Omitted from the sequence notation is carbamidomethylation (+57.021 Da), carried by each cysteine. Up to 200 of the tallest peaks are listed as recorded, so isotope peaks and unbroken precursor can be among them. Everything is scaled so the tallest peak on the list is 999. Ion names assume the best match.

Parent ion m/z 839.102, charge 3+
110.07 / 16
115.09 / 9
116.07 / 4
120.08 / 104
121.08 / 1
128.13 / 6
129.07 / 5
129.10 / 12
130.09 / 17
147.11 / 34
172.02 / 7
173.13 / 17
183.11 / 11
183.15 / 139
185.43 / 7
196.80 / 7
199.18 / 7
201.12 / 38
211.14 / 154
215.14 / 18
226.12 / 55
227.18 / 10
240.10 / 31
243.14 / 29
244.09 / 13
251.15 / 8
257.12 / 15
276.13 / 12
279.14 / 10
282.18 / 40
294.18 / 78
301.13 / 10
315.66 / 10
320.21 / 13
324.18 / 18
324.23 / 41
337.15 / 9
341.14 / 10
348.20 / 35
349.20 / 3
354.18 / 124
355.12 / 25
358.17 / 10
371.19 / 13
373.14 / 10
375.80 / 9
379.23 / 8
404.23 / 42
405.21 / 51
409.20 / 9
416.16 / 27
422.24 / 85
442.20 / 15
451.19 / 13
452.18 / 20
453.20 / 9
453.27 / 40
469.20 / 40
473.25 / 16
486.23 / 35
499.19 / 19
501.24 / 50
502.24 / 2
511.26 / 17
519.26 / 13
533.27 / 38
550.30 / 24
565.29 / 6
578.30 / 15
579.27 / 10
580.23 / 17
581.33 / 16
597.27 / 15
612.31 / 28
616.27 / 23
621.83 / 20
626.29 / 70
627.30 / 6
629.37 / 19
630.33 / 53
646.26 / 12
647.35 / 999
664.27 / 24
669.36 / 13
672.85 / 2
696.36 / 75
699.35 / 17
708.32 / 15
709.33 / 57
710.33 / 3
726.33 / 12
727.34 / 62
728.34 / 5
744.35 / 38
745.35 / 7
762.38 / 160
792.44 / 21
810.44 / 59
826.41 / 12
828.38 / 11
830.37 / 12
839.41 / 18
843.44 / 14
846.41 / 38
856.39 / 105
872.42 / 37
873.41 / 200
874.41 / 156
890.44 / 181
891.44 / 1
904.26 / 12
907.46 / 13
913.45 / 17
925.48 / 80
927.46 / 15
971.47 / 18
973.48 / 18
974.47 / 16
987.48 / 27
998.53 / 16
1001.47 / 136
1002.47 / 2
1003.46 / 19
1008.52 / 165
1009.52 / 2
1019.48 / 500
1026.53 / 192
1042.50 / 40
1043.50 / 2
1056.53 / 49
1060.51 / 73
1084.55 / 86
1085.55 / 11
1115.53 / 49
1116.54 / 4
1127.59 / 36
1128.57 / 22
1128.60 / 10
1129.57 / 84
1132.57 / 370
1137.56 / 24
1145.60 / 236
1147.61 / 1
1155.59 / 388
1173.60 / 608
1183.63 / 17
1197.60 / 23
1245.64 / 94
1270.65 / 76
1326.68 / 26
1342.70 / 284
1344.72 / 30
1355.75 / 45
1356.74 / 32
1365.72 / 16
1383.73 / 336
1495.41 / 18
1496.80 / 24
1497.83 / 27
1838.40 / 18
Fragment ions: y1 = 147.11; y2 = 294.18; y3 = 422.24; y4 = 550.30; y5 = 647.35; y5 2+ = 324.18; y6 = 762.38; y7 = 890.44; y8 = 1019.48; y9 = 1132.57; y10 = 1245.64; y11 = 1342.70; b2 = 201.12; b7 = 810.44; b8 = 925.48; b9 = 1026.53; b10 = 1173.60; b11 = 1270.65; b12 = 1383.73; b13 = 1496.80; y1-H2O = 129.10; y1-NH3 = 130.09; y3-H2O = 404.23; y3-NH3 = 405.21; y4-NH3 = 533.27; y5-NH3 = 630.33; y5-NH3 2+ = 315.66; y7-H2O = 872.42; y7-NH3 = 873.41; y8-H2O = 1001.47; y8-H2O 2+ = 501.24; y9-NH3 = 1115.53; b2-H2O = 183.11; b3-H2O = 282.18; b4-H2O = 379.23; b6-H2O = 629.37; b7-H2O = 792.44; b8-H2O = 907.46; b9-H2O = 1008.52; b10-H2O = 1155.59; b10-H2O 2+ = 578.30; b12-H2O = 1365.72; a2 = 173.13; a9 = 998.53; a10 = 1145.60; internal PI-CO = 183.15; internal LI-CO = 199.18; internal PI = 211.14; internal IE-CO = 215.14; internal PQ = 226.12; internal LI = 227.18; internal IE = 243.14; internal QD = 244.09; internal QQ = 257.12; internal QF = 276.13; internal PLI = 324.23; internal QDP = 341.14; internal PIH = 348.20; internal PQQ = 354.18; internal EQD-H2O = 355.12; internal IEQ = 371.19; internal EQD = 373.14; internal HYD = 416.16; internal PLIE = 453.27; internal QDPQ = 469.20; internal PIHY = 511.26; internal PLIEQ = 581.33; internal PIHYD = 626.29; internal PLIEQD = 696.36; internal PIHYDT = 727.34; imm H = 110.07; imm F = 120.08; imm F M+1 = 121.08; internal PIHYDT M+1 = 728.34; y7-NH3 M+1 = 874.41; y7 M+1 = 891.44; y8-H2O M+1 = 1002.47; b9-H2O M+1 = 1009.52; y9-NH3 M+1 = 1116.54
Suggested sequence: ISVPIHYDTFPLIEQDPQQFK
Probability correct: 99%
Alternatives: none
PTMs: none
Theoretical neutral mass: 2514.2795 Da
Share of listed intensity explained: 81%
Bonds covered: 15 of 20
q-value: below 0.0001
Source protein: UPF0173 metal-dependent hydrolase SAV1707 (SAV1707, P67325)
Protein positions: 190-210
Species: Staphylococcus aureus
Neutral mass: 2514.284 Da

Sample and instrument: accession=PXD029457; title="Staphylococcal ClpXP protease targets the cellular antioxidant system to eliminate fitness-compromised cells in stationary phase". Sample origin: Staphylococcus aureus. Protease: trypsin. Source instrument: Orbitrap Fusion Lumos.